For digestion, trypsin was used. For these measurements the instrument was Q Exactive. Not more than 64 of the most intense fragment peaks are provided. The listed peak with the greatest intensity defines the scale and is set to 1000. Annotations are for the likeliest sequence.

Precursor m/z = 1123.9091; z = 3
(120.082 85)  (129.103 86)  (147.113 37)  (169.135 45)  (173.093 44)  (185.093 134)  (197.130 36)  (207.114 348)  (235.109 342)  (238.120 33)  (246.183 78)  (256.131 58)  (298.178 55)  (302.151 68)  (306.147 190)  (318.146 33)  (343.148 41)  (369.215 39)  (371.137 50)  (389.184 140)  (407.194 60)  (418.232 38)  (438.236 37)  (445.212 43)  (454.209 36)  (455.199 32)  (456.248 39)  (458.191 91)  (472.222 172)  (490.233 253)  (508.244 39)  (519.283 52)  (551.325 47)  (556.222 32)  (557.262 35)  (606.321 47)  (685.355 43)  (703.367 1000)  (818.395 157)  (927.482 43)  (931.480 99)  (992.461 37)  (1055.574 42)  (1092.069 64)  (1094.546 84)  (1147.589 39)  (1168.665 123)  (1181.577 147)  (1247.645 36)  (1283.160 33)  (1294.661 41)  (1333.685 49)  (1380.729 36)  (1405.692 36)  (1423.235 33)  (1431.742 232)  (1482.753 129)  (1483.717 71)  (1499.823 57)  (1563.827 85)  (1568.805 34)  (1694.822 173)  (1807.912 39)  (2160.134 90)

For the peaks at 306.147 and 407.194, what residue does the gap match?
Subtraction gives 101.047, which matches the residue mass of threonine (T) (101.048).

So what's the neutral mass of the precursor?
Mass (neutral) 3368.705 Da, computed as (m/z − 1.00728) × 3.

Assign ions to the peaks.
147.113 (y1 +K), 246.183 (y2 +V), 418.232 (y4 +GD), 519.283 (y5 +T), 703.367 (y7 +PS), 818.395 (y8 +D), 931.480 (y9 +L), 1094.546 (y10 +Y), 1181.577 (y11 +S), 1294.661 (y12 +L), 1482.753 (y14 +ST), 1694.822 (y16 +PD), 1807.912 (y17 +L), 1147.589 (y22++), 1247.645 (y24++ +SI), 1283.160 (y25++ +A), 1333.685 (y26++ +T), 1431.742 (y28++ +PV), 235.109 (b2 +SF), 306.147 (b3 +A), 407.194 (b4 +T), 508.244 (b5 +T), 129.103 (y1-H2O), 685.355 (y7-H2O), 1423.235 (y28-NH3++), 389.184 (b4-H2O), 490.233 (b5-H2O), 207.114 (a2), 169.135 (PV-CO internal), 173.093 (AT internal), 185.093 (PS internal), 197.130 (PV internal), 298.178 (TPV internal), 369.215 (PVTA internal), 456.248 (PVTAS internal), 458.191 (PSTGD internal), 557.262 (PSTGDV internal), 120.082 (imm(F))

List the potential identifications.
SFATTPVTASISVGDKLPDSTLSYLDPSTGDVK
Match confidence: 99%

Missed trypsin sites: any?
1 (after K16).

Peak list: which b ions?
b2, b3, b4 and b5.

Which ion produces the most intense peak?
m/z 703.367: y7, the last 7 residues (PSTGDVK), charge 1+.